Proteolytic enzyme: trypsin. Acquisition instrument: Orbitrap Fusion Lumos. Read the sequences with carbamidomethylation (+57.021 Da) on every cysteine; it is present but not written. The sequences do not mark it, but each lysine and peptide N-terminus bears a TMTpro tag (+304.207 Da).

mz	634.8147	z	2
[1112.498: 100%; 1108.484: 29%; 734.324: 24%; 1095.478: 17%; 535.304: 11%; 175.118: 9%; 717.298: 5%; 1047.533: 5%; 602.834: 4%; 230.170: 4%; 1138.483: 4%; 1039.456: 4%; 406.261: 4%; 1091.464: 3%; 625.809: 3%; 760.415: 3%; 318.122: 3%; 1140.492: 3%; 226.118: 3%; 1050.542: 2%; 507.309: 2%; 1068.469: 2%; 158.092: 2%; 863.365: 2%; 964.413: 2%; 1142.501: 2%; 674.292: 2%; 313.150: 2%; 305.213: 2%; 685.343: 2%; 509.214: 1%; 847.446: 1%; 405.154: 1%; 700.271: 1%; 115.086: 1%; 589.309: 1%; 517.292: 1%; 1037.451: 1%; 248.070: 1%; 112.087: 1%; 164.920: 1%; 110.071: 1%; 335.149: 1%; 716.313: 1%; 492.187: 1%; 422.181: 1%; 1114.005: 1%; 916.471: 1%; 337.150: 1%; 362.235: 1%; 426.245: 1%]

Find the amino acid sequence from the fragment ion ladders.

Precursor record: m/z 634.8147 | charge 2+ | neutral mass 1267.615 Da.

We read the y series from the C-terminus, starting from water plus a proton (19.018):
y1 175.118: +156.100 = R
y2 335.149: +160.031 = C(+57.02)
y3 422.181: +87.032 = S
y4 509.214: +87.033 = S
y6 734.324: +225.110 = a gap that may be P + Q (this step gives no order)
y7 863.365: +129.041 = E
What is left from the last y ion to MH+: 405.26 = T with the terminal +304.21

b-ion series, N-terminus onward, starting at 1.007 (a proton):
b1 406.261: +405.254 = T with the terminal +304.21
b2 535.304: +129.043 = E
b4 760.415: +225.111 = a gap that may be P + Q (this step gives no order)
b5 847.446: +87.031 = S
The gap from the last b ion to the whole peptide (MH+, less water) is 403.17, which corresponds to a gap, not read here

Partial sequence: TE[225.111 Da]SSCR.

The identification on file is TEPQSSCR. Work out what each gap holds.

PQ accounts for the 225.111 gap (calc. 225.111).
Peptide mass: 1267.615 Da (calculated).

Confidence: very strong, 99%
Peak annotations:
175.118  y_1
335.149  y_2
422.181  y_3
509.214  y_4
734.324  y_6
863.365  y_7
406.261  b_1
535.304  b_2
760.415  b_4
847.446  b_5
158.092  y_1-NH3
318.122  y_2-NH3
405.154  y_3-NH3
492.187  y_4-NH3
716.313  y_6-H2O
717.298  y_6-NH3
517.292  b_2-H2O
916.471  b_6-H2O
507.309  a_2
625.809  precursor-H2O²⁺
313.150  int(PQS)
112.087  imm R-NH3
305.213  intact tag